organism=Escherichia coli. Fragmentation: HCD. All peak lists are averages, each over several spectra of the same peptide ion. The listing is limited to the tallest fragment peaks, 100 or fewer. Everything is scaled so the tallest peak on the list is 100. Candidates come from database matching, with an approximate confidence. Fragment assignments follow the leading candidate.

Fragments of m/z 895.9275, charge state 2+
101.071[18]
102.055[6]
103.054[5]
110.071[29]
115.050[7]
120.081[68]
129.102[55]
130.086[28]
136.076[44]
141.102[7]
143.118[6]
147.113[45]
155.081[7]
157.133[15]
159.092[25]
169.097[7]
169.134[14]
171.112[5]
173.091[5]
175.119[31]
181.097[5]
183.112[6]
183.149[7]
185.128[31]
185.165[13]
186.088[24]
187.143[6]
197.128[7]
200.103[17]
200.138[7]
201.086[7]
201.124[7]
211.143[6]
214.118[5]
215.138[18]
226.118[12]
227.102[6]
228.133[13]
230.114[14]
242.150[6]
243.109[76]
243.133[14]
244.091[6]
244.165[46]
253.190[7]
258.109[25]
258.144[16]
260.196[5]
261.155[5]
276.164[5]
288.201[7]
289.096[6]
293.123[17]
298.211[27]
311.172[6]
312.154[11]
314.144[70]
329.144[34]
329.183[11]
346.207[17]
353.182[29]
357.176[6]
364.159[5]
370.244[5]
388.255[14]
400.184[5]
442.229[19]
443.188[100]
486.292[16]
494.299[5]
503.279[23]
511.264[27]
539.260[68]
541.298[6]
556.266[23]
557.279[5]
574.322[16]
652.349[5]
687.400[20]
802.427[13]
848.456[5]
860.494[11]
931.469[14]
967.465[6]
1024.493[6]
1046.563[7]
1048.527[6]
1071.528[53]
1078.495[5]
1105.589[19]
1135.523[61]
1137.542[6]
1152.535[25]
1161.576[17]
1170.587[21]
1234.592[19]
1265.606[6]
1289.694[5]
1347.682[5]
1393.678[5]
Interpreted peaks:
101.071 imm(Q)
102.055 imm(E)
129.102 y1-H2O
130.086 y1-NH3
147.113 y1
200.103 b3
260.196 y2
357.176 internal DQI
370.244 y3-H2O
388.255 y3
503.279 y4
574.322 y5
687.400 y6
802.427 y7
931.469 y8
1071.528 y10-CH4SO
1078.495 y9
1135.523 y10
1170.587 y11-CH4SO
1234.592 y11
1347.682 y12
Proposed peptide: AAGAE(co2)LVGM(ox)EDLADQIK, 99%
Molecular formula: C74H123N19O30S | Theoretical neutral mass: 1789.8404 Da | Explained intensity: 26% | Protein match: Large ribosomal subunit protein uL1 (rplA, P0A7L0) | Protein's organism: Escherichia coli